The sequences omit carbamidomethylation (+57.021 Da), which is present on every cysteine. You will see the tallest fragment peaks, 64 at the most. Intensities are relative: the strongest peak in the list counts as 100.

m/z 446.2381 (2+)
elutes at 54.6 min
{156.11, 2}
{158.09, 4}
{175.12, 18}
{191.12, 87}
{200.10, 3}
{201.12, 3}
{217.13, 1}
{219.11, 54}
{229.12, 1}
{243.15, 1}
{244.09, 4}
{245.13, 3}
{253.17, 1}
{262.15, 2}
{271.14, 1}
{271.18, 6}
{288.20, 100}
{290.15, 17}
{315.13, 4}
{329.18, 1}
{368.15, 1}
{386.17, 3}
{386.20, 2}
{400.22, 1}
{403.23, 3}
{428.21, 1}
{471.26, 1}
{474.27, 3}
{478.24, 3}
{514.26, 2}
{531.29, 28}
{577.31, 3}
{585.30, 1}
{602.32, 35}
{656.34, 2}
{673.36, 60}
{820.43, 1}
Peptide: AFAAGADIR
ID confidence: 99%
Modifications: none
Elemental formula: C39H62N12O12
Calculated mass: 890.4610 Da
Cleavages seen: 8 of 8
From protein: enoyl-CoA hydratase (SPO0147, Q5LWT8)
Order not shown by the fragments: none
Peak assignments:
mz,ion
175.12,y1+
288.20,y2+
403.23,y3+
474.27,y4+
531.29,y5+
602.32,y6+
673.36,y7+
820.43,y8+
219.11,b2+
290.15,b3+
158.09,y1-NH3+
271.18,y2-NH3+
386.20,y3-NH3+
514.26,y5-NH3+
585.30,y6-NH3+
656.34,y7-NH3+
191.12,a2+
262.15,a3+
200.10,int AAG
201.12,int DI-CO
229.12,int DI
244.09,int GAD
271.14,int AAGA
315.13,int AGAD

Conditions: Organisms in this study: Alteromonas macleodii and Ruegeria pomeroyi DSS-3. Experimental condition: strain: DSS-3; material: cells; medium: acetate. Digestion was done with trypsin. Source instrument: Orbitrap Fusion.